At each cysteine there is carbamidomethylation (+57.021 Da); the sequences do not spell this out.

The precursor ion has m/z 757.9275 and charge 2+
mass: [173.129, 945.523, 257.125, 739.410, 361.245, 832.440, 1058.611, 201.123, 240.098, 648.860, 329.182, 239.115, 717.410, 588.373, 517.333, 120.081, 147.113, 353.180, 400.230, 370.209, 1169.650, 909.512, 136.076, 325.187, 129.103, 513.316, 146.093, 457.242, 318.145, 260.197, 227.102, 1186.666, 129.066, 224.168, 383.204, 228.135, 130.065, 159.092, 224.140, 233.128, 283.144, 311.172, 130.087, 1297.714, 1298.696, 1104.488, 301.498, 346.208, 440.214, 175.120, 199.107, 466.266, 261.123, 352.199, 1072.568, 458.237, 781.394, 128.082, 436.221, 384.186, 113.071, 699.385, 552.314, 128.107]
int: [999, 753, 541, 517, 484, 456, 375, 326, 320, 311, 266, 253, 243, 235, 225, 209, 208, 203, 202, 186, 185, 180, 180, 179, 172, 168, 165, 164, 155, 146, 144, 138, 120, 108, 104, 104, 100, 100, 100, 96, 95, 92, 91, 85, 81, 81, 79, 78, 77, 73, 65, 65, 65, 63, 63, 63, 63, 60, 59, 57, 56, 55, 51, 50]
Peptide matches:
- TVQQILDEAGVTLK [high]
Modified residues: none | Molecular formula: C66H115N17O23 | Share of listed intensity explained: 59% | From protein: Elongation factor Ts (tsf, A0ABY6ICE8) | Species: Streptomyces peucetius | Neutral mass: 1513.840 Da
Ion assignments: 129.066 -> internal AG; 129.103 -> y1-H2O; 130.087 -> y1-NH3; 147.113 -> y1; 173.129 -> a2; 201.123 -> b2; 228.135 -> internal VQ; 257.125 -> internal QQ; 260.197 -> y2; 311.172 -> b3-H2O; 329.182 -> b3; 361.245 -> y3; 370.209 -> internal QQI; 440.214 -> b4-NH3; 457.242 -> b4; 517.333 -> y5; 552.314 -> b5-H2O; 588.373 -> y6; 648.860 -> y12-H2O²⁺; 717.410 -> y7; 832.440 -> y8; 945.523 -> y9; 1058.611 -> y10; 1169.650 -> y11-NH3; 1186.666 -> y11
Likely interfering peptide: FYGSPHAGTWPYGLPELPGAR (3+), giving 175.120 -> y1; 400.230 -> y4; 513.316 -> y5; 739.410 -> y7; 909.512 -> y9; 1104.488 -> b10

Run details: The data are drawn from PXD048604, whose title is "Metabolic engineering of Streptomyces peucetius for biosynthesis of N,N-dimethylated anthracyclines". Species: Streptomyces peucetius subsp. caesius. Protein cleavage by trypsin. These are HCD spectra acquired on Q Exactive HF.